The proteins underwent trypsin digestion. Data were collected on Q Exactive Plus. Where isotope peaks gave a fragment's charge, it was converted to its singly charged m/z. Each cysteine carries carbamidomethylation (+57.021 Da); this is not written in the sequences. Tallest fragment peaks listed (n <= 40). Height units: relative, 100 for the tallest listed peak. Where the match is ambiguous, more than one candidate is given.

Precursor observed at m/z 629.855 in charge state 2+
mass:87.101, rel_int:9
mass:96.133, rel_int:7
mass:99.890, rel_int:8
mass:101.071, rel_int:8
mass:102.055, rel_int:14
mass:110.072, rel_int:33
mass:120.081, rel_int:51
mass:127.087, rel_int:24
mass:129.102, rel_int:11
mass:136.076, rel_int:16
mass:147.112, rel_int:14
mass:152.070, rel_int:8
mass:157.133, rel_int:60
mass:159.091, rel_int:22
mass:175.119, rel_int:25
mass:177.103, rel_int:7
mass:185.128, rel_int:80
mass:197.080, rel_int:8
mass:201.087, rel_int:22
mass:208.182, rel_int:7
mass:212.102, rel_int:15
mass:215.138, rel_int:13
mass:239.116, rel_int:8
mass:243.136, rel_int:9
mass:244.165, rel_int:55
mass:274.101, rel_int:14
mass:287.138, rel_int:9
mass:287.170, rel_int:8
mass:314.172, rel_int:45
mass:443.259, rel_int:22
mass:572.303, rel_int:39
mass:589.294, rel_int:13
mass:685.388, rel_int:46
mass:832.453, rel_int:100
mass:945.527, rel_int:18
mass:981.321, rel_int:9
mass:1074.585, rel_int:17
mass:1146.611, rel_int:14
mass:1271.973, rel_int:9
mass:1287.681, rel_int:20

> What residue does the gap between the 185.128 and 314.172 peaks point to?
The gap amounts to 129.044; the matching residue is glutamate (E) at residue mass 129.043.

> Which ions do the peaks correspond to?
147.112	y1
244.165	y2
443.259	y5
572.303	y6
685.388	y7
832.453	y8
945.527	y9
1074.585	y10
185.128	b2
314.172	b3
129.102	y1-H2O
157.133	a2
201.087	internal AE
215.138	internal EL-CO
243.136	internal EL
102.055	imm(E)
120.081	imm(F)

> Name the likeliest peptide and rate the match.
LAELFLEAGAPK
Conf.: 0.99

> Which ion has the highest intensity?
At m/z 832.453: y8, corresponding to the last 8 residues (FLEAGAPK), charge 1+.

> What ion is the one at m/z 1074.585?
m/z: 1074.585 | Ion: y10 | Description: the last 10 residues (ELFLEAGAPK), charge 1+

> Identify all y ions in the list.
y1, y2, y5, y6, y7, y8, y9 and y10.